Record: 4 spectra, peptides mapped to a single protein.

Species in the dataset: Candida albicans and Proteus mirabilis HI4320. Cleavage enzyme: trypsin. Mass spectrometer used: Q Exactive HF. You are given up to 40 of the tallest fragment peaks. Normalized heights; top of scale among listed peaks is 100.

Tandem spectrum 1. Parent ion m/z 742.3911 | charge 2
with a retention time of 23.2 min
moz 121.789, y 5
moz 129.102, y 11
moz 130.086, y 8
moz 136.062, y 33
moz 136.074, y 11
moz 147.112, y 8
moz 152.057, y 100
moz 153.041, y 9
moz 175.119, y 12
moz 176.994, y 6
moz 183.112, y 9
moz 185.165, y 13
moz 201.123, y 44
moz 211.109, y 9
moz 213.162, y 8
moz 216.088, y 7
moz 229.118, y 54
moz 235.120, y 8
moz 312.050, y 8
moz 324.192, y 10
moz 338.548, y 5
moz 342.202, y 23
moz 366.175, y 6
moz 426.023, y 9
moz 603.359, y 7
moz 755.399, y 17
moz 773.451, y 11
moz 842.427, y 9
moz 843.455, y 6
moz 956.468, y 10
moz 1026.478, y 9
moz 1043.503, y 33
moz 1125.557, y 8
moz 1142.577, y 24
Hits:
#1 EVIVSNSPERPEK (99%)
Fragment matches: 129.102 -> y(1)-H2O, 130.086 -> y(1)-NH3, 147.112 -> y(1), 201.123 -> a(2), 211.109 -> b(2)-H2O, 229.118 -> b(2), 324.192 -> b(3)-H2O, 342.202 -> b(3), 755.399 -> y(6), 842.427 -> y(7), 956.468 -> y(8), 1026.478 -> y(9)-NH3, 1043.503 -> y(9), 1125.557 -> y(10)-NH3, 1142.577 -> y(10)

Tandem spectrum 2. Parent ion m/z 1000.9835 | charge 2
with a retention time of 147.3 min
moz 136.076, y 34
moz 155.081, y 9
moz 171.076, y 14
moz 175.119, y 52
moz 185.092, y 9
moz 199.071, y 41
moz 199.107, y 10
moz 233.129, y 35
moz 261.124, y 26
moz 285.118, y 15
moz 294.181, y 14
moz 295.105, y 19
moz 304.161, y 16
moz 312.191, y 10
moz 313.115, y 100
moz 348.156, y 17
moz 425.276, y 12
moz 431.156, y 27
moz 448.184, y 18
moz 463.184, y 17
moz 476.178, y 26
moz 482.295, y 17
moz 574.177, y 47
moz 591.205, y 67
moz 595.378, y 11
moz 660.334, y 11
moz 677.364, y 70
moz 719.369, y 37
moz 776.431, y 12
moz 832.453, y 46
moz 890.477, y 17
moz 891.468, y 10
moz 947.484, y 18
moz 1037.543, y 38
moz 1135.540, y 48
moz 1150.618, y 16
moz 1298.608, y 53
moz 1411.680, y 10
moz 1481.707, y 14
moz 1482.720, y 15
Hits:
#1 ATSPYSDEIFNVPYIER (99%)
Fragment matches: 136.076 -> immonium Y, 155.081 -> b(2)-H2O, 175.119 -> y(1), 304.161 -> y(2), 348.156 -> int(SPY), 463.184 -> int(PYSD), 660.334 -> y(5)-NH3, 677.364 -> y(5), 776.431 -> y(6), 890.477 -> y(7), 1037.543 -> y(8), 1150.618 -> y(9), 1481.707 -> y(12), 1482.720 -> y(12) iso1

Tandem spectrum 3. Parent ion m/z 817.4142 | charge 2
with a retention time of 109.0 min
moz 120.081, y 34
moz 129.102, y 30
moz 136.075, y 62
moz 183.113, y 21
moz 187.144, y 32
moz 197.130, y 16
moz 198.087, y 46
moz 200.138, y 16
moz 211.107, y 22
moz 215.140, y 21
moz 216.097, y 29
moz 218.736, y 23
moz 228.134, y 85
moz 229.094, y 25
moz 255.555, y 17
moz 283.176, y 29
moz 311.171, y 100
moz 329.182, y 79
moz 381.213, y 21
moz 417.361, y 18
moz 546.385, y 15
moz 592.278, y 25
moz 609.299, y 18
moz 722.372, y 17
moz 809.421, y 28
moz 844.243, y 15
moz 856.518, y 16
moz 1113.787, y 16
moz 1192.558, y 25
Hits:
#1 INTIYGYSLNNFSK (99%)
Fragment matches: 120.081 -> immonium F, 129.102 -> y(1)-H2O, 136.075 -> immonium Y, 187.144 -> int(TI-CO), 197.130 -> int(TI-H2O), 198.087 -> int(NT-H2O), 200.138 -> a(2), 211.107 -> b(2)-NH3, 215.140 -> int(TI), 216.097 -> int(NT), 228.134 -> b(2), 229.094 -> int(NN), 311.171 -> b(3)-H2O, 329.182 -> b(3), 381.213 -> y(3), 592.278 -> y(5)-NH3, 609.299 -> y(5), 809.421 -> y(7), 1192.558 -> y(10)

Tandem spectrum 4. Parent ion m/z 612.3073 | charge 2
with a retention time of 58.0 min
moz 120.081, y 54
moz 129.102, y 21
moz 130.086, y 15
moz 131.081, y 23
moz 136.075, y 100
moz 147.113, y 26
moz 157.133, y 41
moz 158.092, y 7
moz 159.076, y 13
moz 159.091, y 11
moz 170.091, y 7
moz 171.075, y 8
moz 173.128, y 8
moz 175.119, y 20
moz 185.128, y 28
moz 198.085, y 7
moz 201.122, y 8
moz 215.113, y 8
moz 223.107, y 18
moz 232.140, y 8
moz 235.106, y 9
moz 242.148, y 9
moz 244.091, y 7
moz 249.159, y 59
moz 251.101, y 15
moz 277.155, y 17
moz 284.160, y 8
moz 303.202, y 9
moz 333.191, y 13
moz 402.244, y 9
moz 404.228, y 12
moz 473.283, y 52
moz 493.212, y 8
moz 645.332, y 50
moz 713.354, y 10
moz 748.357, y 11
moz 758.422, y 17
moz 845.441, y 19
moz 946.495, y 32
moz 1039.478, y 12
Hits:
#1 LAGSFSEQAWK (99%)
Fragment matches: 120.081 -> immonium F, 129.102 -> y(1)-H2O, 130.086 -> y(1)-NH3, 147.113 -> y(1), 157.133 -> a(2), 159.091 -> immonium W, 185.128 -> b(2), 242.148 -> b(3), 333.191 -> y(2), 404.228 -> y(3), 748.357 -> y(6), 1039.478 -> y(9)
Likely co-fragmented peptide: LYTSLGDAAVGR/2 at m/z 611.82, with 175.119 -> y(1), 232.140 -> y(2), 277.155 -> b(2), 402.244 -> y(4), 473.283 -> y(5), 645.332 -> y(7), 845.441 -> y(9), 946.495 -> y(10)

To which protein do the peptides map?
Restriction endonuclease (PMI3141, B4F0V4, Proteus mirabilis).

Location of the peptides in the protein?
INTIYGYSLNNFSK (303-316), EVIVSNSPERPEK (376-388), LAGSFSEQAWK (508-518), ATSPYSDEIFNVPYIER (562-578).

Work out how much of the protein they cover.
Together they cover 55 out of 781 residues (7%).